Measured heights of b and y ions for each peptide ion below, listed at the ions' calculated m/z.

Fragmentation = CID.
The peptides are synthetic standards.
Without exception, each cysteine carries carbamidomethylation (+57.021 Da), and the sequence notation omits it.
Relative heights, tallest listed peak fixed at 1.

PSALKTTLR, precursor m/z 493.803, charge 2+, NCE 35
175.119 0.14 y1
185.092 0.09 b2
249.158 0.01 b5²⁺
256.129 0.38 b3
288.203 0.05 y2
309.700 0.08 y5²⁺
350.205 0.01 b7²⁺
366.242 0.05 y6²⁺
369.213 0.25 b4
389.251 0.16 y3
401.761 0.47 y7²⁺
406.747 0.01 b8²⁺
445.277 1.00 y8²⁺
490.298 0.02 y4
497.308 0.02 b5
598.356 0.03 b6
618.393 0.94 y5
699.404 0.02 b7
731.477 0.41 y6
802.515 0.32 y7
812.488 0.08 b8
889.547 0.18 y8

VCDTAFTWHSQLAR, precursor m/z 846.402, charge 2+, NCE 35
246.156 0.01 y2
260.106 0.05 b2
359.240 0.14 y3
375.133 0.09 b3
449.238 0.02 y7²⁺
476.181 0.04 b4
487.299 0.11 y4
499.762 0.03 y8²⁺
547.218 0.08 b5
573.296 0.11 y9²⁺
574.331 0.62 y5
603.256 0.04 b10²⁺
608.815 0.05 y10²⁺
659.339 0.56 y11²⁺
667.285 0.01 b11²⁺
694.286 0.09 b6
711.390 0.88 y6
716.852 0.31 y12²⁺
723.827 0.03 b12²⁺
759.346 0.04 b13²⁺
795.334 0.05 b7
796.867 0.36 y13²⁺
897.469 0.75 y7
981.413 0.09 b8
998.517 1.00 y8
1118.472 0.31 b9
1145.585 0.85 y9
1205.504 0.11 b10
1216.622 0.24 y10
1317.670 0.14 y11
1333.563 0.07 b11
1432.697 0.20 y12
1446.647 0.08 b12
1517.684 0.15 b13

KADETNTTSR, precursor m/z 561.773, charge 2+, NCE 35
200.139 0.09 b2
262.151 0.15 y2
273.132 0.04 b5²⁺
289.648 0.19 y5²⁺
315.166 0.23 b3
363.199 0.14 y3
444.209 0.31 b4
462.207 0.15 y8²⁺
464.246 0.17 y4
545.257 0.66 b5
578.289 0.05 y5
659.299 0.07 b6
679.337 0.51 y6
760.347 0.12 b7
808.380 0.88 y7
861.395 0.11 b8
923.406 1.00 y8
948.427 0.23 b9
994.444 0.30 y9

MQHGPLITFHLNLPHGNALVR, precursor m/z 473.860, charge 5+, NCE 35
175.119 0.01 y1
194.139 0.01 y3²⁺
199.086 0.01 b3²⁺
227.597 0.01 b4²⁺
229.658 0.01 y4²⁺
256.149 0.01 y7³⁺
260.106 0.01 b2
274.187 0.04 y2
276.123 0.01 b5²⁺
315.190 0.01 y6²⁺
326.194 0.01 y9³⁺
332.665 0.04 b6²⁺
364.209 0.01 y10³⁺
383.720 0.01 y7²⁺
387.271 0.03 y3
388.199 0.07 b10³⁺
389.207 0.05 b7²⁺
397.165 0.05 b3
401.903 0.03 y11³⁺
432.246 0.08 y8²⁺
439.731 0.01 b8²⁺
447.590 0.16 y12³⁺
454.187 0.02 b4
458.309 0.05 y4
463.908 0.06 b12³⁺
488.788 0.04 y9²⁺
496.613 0.13 y13³⁺
501.603 0.01 b13³⁺
513.266 0.01 b9²⁺
530.295 1.00 y14³⁺
545.809 0.12 y10²⁺
567.990 0.95 y15³⁺
572.352 0.04 y5
579.640 0.06 b15³⁺
581.795 0.07 b10²⁺
598.647 0.01 b16³⁺
602.352 0.19 y11²⁺
605.684 0.29 y16³⁺
629.373 0.12 y6
636.661 0.02 b17³⁺
638.035 0.09 y17³⁺
638.337 0.09 b11²⁺
657.043 0.12 y18³⁺
660.340 0.07 b18³⁺
664.324 0.08 b6
670.881 0.08 y12²⁺
695.358 0.02 b12²⁺
698.035 0.01 b19³⁺
702.729 0.01 y19³⁺
745.415 0.01 y20³⁺
751.900 0.03 b13²⁺
766.432 0.01 y7
777.408 0.01 b7
794.939 0.02 y14²⁺
800.427 0.02 b14²⁺
863.485 0.02 y8
868.956 0.01 b15²⁺
878.455 0.01 b8
954.489 0.01 b17²⁺
976.569 0.01 y9
1025.524 0.01 b9
1090.612 0.01 y10
1203.696 0.01 y11

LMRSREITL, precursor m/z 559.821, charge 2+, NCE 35
233.150 0.04 y2
245.132 0.01 b2
316.192 0.01 y5²⁺
322.687 0.04 b5²⁺
346.234 0.01 y3
359.708 0.01 y6²⁺
387.208 0.14 b6²⁺
401.233 0.03 b3
437.759 0.03 y7²⁺
443.750 0.04 b7²⁺
475.276 0.01 y4
488.265 0.01 b4
494.274 0.09 b8²⁺
503.279 1.00 y8²⁺
631.377 0.01 y5
644.366 0.01 b5
718.409 0.06 y6
773.409 0.01 b6
874.510 0.01 y7
886.493 0.01 b7
987.540 0.01 b8
1005.551 0.01 y8

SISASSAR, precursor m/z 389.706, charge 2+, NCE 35
175.119 0.01 y1
201.123 0.31 b2
246.132 0.01 y5²⁺
246.156 0.01 y2
288.155 0.04 b3
289.648 0.02 y6²⁺
333.188 0.04 y3
346.190 0.01 y7²⁺
359.193 0.02 b4
420.220 0.08 y4
446.225 0.02 b5
491.257 0.06 y5
533.257 0.01 b6
578.289 1.00 y6
604.294 0.01 b7
691.373 0.01 y7

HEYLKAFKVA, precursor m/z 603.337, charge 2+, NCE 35
189.123 0.01 y2
267.109 0.03 b2
268.166 0.01 y5²⁺
317.218 0.04 y3
332.213 0.01 y6²⁺
336.179 0.01 b5²⁺
430.172 0.05 b3
445.232 0.01 b7²⁺
464.287 0.01 y4
470.287 0.02 y8²⁺
509.279 0.25 b8²⁺
534.808 0.03 y9²⁺
535.324 0.07 y5
543.256 0.04 b4
558.814 1.00 b9²⁺
663.419 0.01 y6
671.351 0.01 b5
742.388 0.01 b6
776.503 0.05 y7
889.457 0.15 b7
939.566 0.03 y8
1017.552 0.04 b8
1068.609 0.02 y9
1116.620 0.01 b9

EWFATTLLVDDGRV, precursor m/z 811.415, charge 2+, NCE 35
274.187 0.02 y2
316.129 0.05 b2
331.209 0.11 y3
387.211 0.01 y7²⁺
446.236 0.13 y4
463.198 0.05 b3
494.277 0.03 y9²⁺
534.235 0.06 b4
544.801 0.01 y10²⁺
561.263 0.83 y5
580.320 0.02 y11²⁺
635.282 0.06 b5
653.854 0.02 y12²⁺
660.331 0.67 y6
736.330 0.18 b6
752.875 1.00 b13²⁺
773.415 0.81 y7
849.414 0.15 b7
886.499 0.24 y8
962.498 0.25 b8
987.547 0.32 y9
1061.567 0.29 b9
1088.595 0.24 y10
1159.632 0.18 y11
1176.594 0.04 b10
1291.620 0.04 b11
1306.700 0.15 y12
1348.642 0.03 b12
1504.743 0.01 b13

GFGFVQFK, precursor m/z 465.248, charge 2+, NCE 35
147.113 0.01 y1
205.097 0.24 b2
261.158 0.01 y4²⁺
262.119 0.07 b3
294.181 0.08 y2
334.692 0.01 y5²⁺
363.203 0.03 y6²⁺
409.187 0.13 b4
422.240 0.11 y3
436.737 0.02 y7²⁺
508.255 0.07 b5
521.308 0.33 y4
636.314 0.05 b6
668.377 0.11 y5
725.398 1.00 y6
783.382 0.05 b7
872.466 0.01 y7